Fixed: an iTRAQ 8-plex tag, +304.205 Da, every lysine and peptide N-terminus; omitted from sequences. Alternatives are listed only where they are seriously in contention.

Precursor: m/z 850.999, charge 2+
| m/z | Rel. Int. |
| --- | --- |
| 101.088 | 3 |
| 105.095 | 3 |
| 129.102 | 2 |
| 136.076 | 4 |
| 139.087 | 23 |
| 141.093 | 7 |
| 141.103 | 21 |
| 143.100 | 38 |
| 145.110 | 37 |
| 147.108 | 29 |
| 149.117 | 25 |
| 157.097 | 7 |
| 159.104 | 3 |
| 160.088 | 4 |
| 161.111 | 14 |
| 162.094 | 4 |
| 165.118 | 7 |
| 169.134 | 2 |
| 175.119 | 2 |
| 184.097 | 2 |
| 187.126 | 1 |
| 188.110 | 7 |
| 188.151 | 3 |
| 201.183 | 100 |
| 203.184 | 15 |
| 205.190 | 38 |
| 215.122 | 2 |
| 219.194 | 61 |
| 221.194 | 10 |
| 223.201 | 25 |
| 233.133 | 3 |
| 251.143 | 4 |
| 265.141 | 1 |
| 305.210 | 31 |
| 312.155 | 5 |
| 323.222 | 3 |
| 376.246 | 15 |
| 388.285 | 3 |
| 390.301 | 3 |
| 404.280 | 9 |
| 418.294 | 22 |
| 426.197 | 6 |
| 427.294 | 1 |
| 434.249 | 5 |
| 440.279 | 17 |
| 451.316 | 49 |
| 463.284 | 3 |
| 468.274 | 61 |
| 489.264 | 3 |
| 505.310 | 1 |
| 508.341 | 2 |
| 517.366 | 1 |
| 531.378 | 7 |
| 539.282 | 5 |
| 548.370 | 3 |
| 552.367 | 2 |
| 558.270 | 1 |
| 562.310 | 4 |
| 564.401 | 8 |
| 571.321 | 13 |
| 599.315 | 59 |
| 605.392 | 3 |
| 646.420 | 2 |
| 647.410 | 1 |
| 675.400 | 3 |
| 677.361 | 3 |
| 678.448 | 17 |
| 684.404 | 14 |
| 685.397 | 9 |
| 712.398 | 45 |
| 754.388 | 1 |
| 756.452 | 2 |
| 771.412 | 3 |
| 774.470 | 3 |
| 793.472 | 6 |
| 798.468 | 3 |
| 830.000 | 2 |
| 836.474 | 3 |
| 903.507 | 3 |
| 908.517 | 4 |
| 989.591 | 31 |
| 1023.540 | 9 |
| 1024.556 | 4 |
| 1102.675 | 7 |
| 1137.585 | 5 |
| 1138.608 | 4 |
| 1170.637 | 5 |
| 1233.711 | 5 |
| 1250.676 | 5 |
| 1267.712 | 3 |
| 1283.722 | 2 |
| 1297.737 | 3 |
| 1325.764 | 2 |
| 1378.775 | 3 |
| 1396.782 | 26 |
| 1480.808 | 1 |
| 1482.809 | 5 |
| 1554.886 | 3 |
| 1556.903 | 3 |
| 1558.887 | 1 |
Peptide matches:
1. YMLPVDNLK [0.99]
Chemical formula: C64[13C]14H129N17[15N]2O20S
Calculated monoisotopic mass: 1699.9792 Da
Explained intensity: 37%
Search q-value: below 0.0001
Neutral mass: 1699.983 Da
Stretches of unproven order: P4-V5
What each peak is: 136.076 imm. Y, 305.210 whole tag, 312.155 PVD internal, 426.197 PVDN internal, 440.279 a1, 451.316 y1, 468.274 b1, 539.282 PVDNL internal, 564.401 y2, 571.321 a2, 599.315 b2, 678.448 y3, 684.404 a3, 712.398 b3, 793.472 y4, 908.517 b5, 989.591 y6, 1023.540 b6, 1102.675 y7, 1137.585 b7, 1233.711 y8, 1250.676 b8

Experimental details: The biological material was derived from Acanthochromis polyacanthus. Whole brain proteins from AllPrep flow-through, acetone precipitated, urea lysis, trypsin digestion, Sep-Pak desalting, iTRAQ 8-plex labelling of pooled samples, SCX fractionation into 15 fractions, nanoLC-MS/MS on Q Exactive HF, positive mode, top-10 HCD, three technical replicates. Sample details: material: whole brain; time: juvenile, 5 weeks old; extract: protein, tryptic peptides, SCX fractionated; mixed channels: control and elevated CO2 (short-term, long-term, inter-generational) for sensitive and tolerant parental phenotypes. The digesting enzyme was trypsin. These spectra were measured on Q Exactive HF.